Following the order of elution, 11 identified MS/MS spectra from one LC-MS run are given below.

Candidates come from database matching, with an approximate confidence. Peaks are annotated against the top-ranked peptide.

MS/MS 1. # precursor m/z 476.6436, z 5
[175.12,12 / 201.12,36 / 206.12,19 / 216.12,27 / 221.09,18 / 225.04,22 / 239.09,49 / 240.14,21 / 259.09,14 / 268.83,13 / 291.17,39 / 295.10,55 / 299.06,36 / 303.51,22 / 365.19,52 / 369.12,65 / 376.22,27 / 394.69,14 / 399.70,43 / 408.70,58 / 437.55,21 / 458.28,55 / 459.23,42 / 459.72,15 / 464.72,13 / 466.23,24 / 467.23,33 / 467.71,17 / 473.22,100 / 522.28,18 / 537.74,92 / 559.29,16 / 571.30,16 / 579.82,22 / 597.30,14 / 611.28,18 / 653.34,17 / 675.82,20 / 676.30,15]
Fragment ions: y9^2 = 579.82, b6^2 = 365.19, b7^2 +S = 408.70, b8^2 +E = 473.22, b9^2 +E = 537.74, b10^2 +F = 611.28, y2-NH3 = 259.09, b7-H2O^2 = 399.70, b8-NH3^2 = 464.72
Peptide call: RRGETESEEFEKLKQKQQE 0.90
Modifications: none
Precursor mass error: -0.4 ppm
Protein: Caldesmon (CALD1, Q05682)
Organism: Homo sapiens
Precursor neutral mass: 2378.182 Da
Residues whose order the peaks leave open: R1-E6, E11-E19

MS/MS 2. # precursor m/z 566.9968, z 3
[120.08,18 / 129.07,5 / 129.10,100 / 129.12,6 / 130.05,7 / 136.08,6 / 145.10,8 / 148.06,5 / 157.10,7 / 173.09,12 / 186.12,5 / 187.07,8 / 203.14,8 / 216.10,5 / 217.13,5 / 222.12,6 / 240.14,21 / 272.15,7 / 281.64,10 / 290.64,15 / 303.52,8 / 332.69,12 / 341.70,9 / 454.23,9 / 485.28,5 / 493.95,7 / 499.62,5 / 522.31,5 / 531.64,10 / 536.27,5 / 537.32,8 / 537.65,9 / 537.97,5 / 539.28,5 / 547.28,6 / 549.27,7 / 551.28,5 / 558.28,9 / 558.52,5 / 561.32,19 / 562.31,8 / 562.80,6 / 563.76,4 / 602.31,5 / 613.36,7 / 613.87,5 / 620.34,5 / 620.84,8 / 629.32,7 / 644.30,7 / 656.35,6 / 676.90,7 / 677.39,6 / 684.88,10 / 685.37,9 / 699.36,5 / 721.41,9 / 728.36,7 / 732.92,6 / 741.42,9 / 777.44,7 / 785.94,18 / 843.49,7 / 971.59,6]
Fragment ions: y2 +LA = 203.14, y7 = 843.49, y8 +K = 971.59, y12^2 = 721.41, y13^2 +E = 785.94, b5 = 629.32, b10^2 = 620.84, b11^2 +K = 684.88, y13-NH3^2 = 777.44, b2-H2O = 240.14, p-NH3^3 = 561.32
Peptide call: KEEELVKVREKQLA 0.99
Modifications: none
Precursor mass error: +0.6 ppm
Protein: Myosin-9 (MYH9, P35579)
Organism: Homo sapiens
Precursor neutral mass: 1697.969 Da
Residues whose order the peaks leave open: E3-L5, V8-E10, L13-A14

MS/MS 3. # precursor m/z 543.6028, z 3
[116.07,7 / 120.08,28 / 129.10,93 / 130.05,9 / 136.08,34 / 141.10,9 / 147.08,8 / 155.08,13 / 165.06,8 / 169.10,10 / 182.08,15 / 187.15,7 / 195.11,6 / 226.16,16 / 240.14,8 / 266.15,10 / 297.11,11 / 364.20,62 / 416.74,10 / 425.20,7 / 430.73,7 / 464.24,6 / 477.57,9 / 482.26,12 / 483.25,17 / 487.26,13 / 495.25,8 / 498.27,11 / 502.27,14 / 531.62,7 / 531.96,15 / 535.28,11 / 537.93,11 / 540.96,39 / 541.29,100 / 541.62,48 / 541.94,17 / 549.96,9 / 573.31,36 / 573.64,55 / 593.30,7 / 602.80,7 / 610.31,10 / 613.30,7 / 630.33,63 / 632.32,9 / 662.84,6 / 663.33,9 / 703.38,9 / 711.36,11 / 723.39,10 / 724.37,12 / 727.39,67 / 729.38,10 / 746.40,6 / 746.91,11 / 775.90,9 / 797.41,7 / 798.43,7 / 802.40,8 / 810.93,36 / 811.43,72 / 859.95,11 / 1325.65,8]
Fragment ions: y1 +Y = 182.08, y2 +D = 297.11, y3 +K = 425.20, b4 = 482.26, b5 +Q = 610.31, b7^2 +LH = 430.73, b8^2 +E = 495.25, b10^2 +SQ = 602.80, b12^2 +KD = 724.37, b4-H2O = 464.24, b5-NH3 = 593.30, p-NH3^3 = 537.93, imm Y = 136.08
Peptide call: (pyro)-QEKLQLHESQKDY 0.90
Modifications: cyclisation to pyroglutamate on the N-terminus
Precursor mass error: +1.5 ppm
Protein: Src substrate cortactin (CTTN, Q14247)
Organism: Homo sapiens
Precursor neutral mass: 1627.787 Da
Residues whose order the peaks leave open: Q1-L4, L6-H7, S9-Q10

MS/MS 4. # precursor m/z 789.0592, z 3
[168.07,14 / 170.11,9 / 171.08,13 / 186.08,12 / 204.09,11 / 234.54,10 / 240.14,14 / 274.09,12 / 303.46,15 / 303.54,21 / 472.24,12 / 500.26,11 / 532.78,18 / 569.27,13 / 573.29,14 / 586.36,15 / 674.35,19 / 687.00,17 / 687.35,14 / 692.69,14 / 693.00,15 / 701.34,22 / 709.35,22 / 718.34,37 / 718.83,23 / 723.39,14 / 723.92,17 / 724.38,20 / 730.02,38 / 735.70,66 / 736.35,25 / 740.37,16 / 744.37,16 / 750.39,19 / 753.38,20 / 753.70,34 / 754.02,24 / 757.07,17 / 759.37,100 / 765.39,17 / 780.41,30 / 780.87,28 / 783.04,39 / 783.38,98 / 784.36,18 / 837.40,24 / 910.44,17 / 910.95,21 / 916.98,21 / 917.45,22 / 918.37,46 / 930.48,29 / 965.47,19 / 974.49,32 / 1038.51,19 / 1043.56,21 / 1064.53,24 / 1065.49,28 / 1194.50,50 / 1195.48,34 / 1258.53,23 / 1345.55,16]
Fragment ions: y6 = 674.35, y12^2 = 724.38, b8 = 918.37, b10 +FE = 1194.50, b12^2 +KL = 718.34, b16^2 = 974.49, b17^2 +Q = 1038.51, y13-NH3^2 = 780.41, b12-H2O^2 = 709.35, b14-H2O^2 = 837.40, b16-H2O^2 = 965.47, p-NH3^3 = 783.38
Peptide call: RGETESEEFEKLKQKQQEAA 0.90
Modifications: none
Precursor mass error: +0.0 ppm
Protein: Caldesmon (CALD1, Q05682)
Organism: Homo sapiens
Precursor neutral mass: 2364.156 Da
Residues whose order the peaks leave open: R1-E8, F9-E10, K11-L12, K13-Q14, K15-Q16, E18-A20

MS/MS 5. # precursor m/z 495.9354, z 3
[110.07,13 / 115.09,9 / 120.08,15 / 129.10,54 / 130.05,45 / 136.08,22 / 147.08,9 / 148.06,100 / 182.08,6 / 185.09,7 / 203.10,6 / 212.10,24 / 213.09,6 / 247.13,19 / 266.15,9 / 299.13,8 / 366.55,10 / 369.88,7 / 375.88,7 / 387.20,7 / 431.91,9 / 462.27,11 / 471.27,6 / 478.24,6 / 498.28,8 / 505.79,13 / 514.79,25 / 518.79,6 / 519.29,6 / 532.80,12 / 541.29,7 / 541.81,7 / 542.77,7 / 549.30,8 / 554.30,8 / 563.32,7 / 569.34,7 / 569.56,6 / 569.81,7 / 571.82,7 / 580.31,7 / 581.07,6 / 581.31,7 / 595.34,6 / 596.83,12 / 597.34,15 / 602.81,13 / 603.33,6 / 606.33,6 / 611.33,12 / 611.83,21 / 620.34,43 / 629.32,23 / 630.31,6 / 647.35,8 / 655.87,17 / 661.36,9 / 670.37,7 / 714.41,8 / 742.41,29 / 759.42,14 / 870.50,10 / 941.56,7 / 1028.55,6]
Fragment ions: y1 +E = 148.06, y2 +V = 247.13, b3 +TER = 387.20, b5 +LE = 629.32, b6 +L = 742.41, b7 +K = 870.50, b8 +A = 941.56, b8^2 = 471.27, b9 +S = 1028.55, b9^2 = 514.79, b10^2 +P = 563.32, b11^2 +N = 620.34, y1-H2O = 130.05, y10-H2O^2 = 541.29, b2-H2O = 213.09, b5-H2O = 611.33, b8-H2O^2 = 462.27, b9-H2O^2 = 505.79, b11-NH3^2 = 611.83, b12-NH3^2 = 661.36, a2 = 203.10, a6 = 714.41, internal-SP = 185.09, internal-PN = 212.10, internal-SPN = 299.13
Peptide call: TERLELKASPNVE 0.99
Modifications: none
Precursor mass error: +0.6 ppm
Protein: Lipopolysaccharide-responsive and beige-like anchor protein (LRBA, P50851)
Organism: Homo sapiens
Precursor neutral mass: 1484.784 Da
Residues whose order the peaks leave open: T1-R3, L4-E5

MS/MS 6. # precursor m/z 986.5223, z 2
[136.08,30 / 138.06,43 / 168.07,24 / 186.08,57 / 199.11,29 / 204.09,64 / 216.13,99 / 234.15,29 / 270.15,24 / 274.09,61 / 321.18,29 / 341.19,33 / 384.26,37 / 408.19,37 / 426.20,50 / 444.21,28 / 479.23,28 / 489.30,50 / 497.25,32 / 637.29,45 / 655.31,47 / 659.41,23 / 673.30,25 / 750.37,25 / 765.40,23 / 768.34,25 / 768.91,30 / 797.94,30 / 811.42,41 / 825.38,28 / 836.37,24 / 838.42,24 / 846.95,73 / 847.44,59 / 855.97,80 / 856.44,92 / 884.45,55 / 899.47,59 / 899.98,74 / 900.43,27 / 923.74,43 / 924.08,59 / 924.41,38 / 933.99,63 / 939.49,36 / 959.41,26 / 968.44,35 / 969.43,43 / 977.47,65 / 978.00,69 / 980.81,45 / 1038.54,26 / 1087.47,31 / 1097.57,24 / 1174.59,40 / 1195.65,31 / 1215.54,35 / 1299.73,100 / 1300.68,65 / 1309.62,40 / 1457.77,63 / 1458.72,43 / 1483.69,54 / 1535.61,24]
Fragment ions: y5 = 489.30, y7 +GL = 659.41, y13 = 1299.73, y15 +GT = 1457.77, y19^2 = 899.47, b5 = 444.21, b8 +AGT = 673.30, b19^2 = 884.45, b20^2 +V = 933.99, b5-H2O = 426.20, b8-H2O = 655.31, b18-H2O^2 = 846.95, b18-NH3^2 = 847.44, p-NH3^2 = 978.00, internal-KVGV = 384.26
Peptide call: SSPTAAGTPNKETAGLKVGVS 0.90
Modifications: none
Precursor mass error: +1.4 ppm
Protein: Caldesmon (CALD1, Q05682)
Organism: Homo sapiens
Precursor neutral mass: 1971.030 Da
Residues whose order the peaks leave open: P3-A5, G7-T8, P9-A14, G15-L16, K17-G19

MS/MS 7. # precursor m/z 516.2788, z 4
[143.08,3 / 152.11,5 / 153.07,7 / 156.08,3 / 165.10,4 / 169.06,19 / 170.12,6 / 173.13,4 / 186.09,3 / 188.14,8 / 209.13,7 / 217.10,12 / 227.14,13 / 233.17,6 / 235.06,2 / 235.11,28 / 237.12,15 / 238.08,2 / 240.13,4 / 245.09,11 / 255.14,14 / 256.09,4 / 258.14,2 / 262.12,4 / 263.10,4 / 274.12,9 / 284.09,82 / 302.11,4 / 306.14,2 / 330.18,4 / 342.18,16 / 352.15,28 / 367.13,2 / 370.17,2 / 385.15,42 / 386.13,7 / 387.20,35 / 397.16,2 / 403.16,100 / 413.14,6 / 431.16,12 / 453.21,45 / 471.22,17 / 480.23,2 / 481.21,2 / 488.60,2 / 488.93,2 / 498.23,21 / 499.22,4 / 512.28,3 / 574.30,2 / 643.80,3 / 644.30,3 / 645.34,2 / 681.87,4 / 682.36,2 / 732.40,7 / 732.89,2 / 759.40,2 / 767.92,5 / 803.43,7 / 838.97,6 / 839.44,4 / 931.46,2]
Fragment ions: y12^2 = 681.87, y13^2 +T = 732.40, y13^3 = 488.60, y14^2 +A = 767.92, y14^3 = 512.28, y15^2 +A = 803.43, y16^2 +A = 838.97, y19^3 +GSI = 645.34, b3 +GAG = 186.09, y14-NH3^2 = 759.40, b9-H2O = 682.36
Peptide call: GAGSIAAATGFVKKDQLGKNE 0.90
Modifications: none
Precursor mass error: +0.3 ppm
Protein: Alpha-synuclein (SNCA, P37840)
Organism: Homo sapiens
Precursor neutral mass: 2061.086 Da
Residues whose order the peaks leave open: G1-A2, S4-I5, G10-E21

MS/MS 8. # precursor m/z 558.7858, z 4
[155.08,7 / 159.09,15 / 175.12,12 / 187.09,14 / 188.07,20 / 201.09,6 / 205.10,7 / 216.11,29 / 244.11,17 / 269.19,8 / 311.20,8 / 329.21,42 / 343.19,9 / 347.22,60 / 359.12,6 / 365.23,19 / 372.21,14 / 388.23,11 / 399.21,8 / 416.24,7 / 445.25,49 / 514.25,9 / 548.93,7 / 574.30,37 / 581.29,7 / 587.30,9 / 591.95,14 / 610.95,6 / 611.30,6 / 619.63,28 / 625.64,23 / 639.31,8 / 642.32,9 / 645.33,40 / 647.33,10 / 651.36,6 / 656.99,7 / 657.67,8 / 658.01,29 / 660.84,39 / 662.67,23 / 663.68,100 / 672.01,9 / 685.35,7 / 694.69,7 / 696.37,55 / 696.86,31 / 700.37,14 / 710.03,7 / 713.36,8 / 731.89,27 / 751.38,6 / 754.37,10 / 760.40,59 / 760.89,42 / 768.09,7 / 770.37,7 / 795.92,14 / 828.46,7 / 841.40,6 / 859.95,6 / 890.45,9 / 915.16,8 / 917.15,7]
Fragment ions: y7^2 = 388.23, y8^2 +N = 445.25, y12^2 = 660.84, y13^2 +A = 696.37, y14^2 +A = 731.89, y15^2 +G = 760.40, y16^2 +A = 795.92, y17^2 +Q = 859.95, y19^3 +NR = 663.68, b2 +GW = 244.11, b4 +NR = 514.25, b5 +Q = 642.32, b6 +A = 713.36, b7 +G = 770.37, b8 +A = 841.40, b19^3 = 672.01, y15-H2O^2 = 751.38, a2 = 216.11, a6 = 685.35, internal-PG = 155.08, imm W = 159.09
Peptide call: GWNRQAGAAGSRMNFRPGVLS 0.99
Modifications: none
Precursor mass error: +0.5 ppm
Protein: Inter-alpha-trypsin inhibitor heavy chain H4 (ITIH4, Q14624)
Organism: Homo sapiens
Precursor neutral mass: 2231.114 Da
Residues whose order the peaks leave open: G1-W2, N3-R4, G10-M13, F15-V19, L20-S21

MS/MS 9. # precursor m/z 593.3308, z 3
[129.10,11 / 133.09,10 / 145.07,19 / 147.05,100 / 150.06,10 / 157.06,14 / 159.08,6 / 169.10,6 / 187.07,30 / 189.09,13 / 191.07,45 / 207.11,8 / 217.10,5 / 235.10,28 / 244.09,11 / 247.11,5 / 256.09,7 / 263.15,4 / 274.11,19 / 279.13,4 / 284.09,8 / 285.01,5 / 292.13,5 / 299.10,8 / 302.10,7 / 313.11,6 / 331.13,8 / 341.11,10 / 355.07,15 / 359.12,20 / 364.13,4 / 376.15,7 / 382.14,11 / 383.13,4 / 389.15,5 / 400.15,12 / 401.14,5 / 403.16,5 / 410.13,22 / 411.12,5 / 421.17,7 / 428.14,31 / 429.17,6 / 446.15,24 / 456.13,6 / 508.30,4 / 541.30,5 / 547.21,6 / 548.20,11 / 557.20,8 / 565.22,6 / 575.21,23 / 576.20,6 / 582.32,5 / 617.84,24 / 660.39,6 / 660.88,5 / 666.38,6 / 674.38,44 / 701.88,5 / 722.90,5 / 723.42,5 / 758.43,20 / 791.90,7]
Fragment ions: y1 +M = 150.06, y2 +I = 263.15, b11^2 = 582.32, b12^2 +A = 617.84, b13^2 +L = 674.38, b14^2 +P = 722.90, b15^2 +A = 758.43
Peptide call: NRVGKVEHGSVALPAIM 0.90
Modifications: none
Precursor mass error: +2.1 ppm
Protein: Talin-1 (TLN1, Q9Y490)
Organism: Homo sapiens
Precursor neutral mass: 1776.971 Da
Residues whose order the peaks leave open: N1-V11

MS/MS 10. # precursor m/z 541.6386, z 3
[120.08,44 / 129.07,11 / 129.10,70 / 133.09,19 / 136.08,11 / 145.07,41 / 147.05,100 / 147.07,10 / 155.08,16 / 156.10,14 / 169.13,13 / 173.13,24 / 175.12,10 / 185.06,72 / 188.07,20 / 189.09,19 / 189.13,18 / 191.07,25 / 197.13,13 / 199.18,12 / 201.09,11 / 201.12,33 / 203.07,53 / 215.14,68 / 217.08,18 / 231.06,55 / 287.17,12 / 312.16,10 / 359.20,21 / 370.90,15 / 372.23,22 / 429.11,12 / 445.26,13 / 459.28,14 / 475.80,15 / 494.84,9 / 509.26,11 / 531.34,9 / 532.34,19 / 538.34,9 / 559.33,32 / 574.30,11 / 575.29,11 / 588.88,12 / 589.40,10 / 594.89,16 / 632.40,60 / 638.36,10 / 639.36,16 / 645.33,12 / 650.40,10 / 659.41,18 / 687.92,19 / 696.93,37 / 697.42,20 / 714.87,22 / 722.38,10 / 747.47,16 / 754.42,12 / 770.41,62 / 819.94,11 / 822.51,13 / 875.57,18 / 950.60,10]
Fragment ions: y2 +LG = 189.13, y7 = 822.51, y8 +K = 950.60, y8^2 = 475.80, y9^2 +I = 532.34, y10^2 +L = 588.88, y11^2 +S = 632.40, y12^2 +E = 696.93, b2 +DD = 231.06, y12-H2O^2 = 687.92, a2 = 203.07, imm Y = 136.08
Peptide call: DDESLIKYKKTLLG 0.99
Modifications: none
Precursor mass error: +0.8 ppm
Protein: Rho GDP-dissociation inhibitor 2 (ARHGDIB, P52566)
Organism: Homo sapiens
Precursor neutral mass: 1621.894 Da
Residues whose order the peaks leave open: Y8-L12, L13-G14

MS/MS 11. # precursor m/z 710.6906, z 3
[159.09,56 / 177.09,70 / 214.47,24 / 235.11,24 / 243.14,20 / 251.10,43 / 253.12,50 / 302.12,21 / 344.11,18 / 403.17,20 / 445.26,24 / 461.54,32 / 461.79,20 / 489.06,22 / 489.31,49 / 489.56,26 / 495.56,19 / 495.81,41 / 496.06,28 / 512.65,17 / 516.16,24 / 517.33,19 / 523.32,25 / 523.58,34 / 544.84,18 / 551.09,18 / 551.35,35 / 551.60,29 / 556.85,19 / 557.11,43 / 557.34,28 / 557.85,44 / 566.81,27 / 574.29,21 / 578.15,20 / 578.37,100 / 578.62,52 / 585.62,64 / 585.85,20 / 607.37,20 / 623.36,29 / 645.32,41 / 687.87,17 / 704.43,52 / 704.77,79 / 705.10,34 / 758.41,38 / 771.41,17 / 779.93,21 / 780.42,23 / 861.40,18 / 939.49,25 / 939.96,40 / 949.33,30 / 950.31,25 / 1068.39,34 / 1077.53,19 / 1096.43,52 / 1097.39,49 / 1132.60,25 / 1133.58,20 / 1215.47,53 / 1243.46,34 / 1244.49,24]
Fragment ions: y2 +YA = 253.12, b9 = 1132.60, b9^2 = 566.81, b10^2 +I = 623.36, b11^2 +E = 687.87, b15^2 = 939.49, y2-H2O = 235.11, b13-H2O^2 = 779.93, b13-NH3^2 = 780.42, imm W = 159.09
Peptide call: KEKHYYIGIIETTWDYA 0.90
Modifications: none
Precursor mass error: +1.4 ppm
Protein: Ceruloplasmin (CP, P00450)
Organism: Homo sapiens
Precursor neutral mass: 2129.050 Da
Residues whose order the peaks leave open: K1-I9, T12-D15, Y16-A17

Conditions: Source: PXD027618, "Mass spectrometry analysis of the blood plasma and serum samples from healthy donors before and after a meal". Organism of origin: Homo sapiens. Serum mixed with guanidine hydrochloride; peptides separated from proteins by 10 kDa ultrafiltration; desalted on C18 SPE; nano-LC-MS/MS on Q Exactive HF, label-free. Conditions of this sample: material: blood serum; clinical group: healthy; extract: endogenous peptides (below 10 kDa ultrafiltrate, C18 desalted). Note that the peptides were measured with no protease digestion. The instrument used was Q Exactive HF.